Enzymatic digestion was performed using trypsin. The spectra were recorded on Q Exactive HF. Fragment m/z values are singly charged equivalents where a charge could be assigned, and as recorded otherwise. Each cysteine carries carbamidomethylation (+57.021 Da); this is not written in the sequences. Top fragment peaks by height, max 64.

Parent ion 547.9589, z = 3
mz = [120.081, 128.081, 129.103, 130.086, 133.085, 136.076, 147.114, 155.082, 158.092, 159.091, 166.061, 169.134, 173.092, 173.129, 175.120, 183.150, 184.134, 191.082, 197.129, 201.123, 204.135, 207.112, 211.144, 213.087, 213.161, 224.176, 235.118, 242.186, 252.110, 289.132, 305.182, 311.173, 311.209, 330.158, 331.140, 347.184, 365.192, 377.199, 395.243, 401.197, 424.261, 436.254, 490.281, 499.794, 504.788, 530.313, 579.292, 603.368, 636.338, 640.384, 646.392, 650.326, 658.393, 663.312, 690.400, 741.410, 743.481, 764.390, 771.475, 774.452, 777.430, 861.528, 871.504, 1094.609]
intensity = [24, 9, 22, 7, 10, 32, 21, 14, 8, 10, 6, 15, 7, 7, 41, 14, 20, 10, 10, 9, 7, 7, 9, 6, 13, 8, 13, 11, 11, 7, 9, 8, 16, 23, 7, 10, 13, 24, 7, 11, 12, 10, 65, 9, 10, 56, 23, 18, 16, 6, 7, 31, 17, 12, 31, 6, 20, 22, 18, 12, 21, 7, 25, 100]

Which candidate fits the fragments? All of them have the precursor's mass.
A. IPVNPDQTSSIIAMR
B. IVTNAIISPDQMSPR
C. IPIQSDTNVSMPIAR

A

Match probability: 99%
Ions assigned: 158.09: y1-NH3, 175.12: y1, 183.15: a2, 211.14: b2, 289.13: y2-NH3, 311.17: internal-PVN, 377.20: y3, 424.26: b4, 490.28: y4, 603.37: y5, 636.34: b6, 690.40: y6, 764.39: b7, 777.43: y7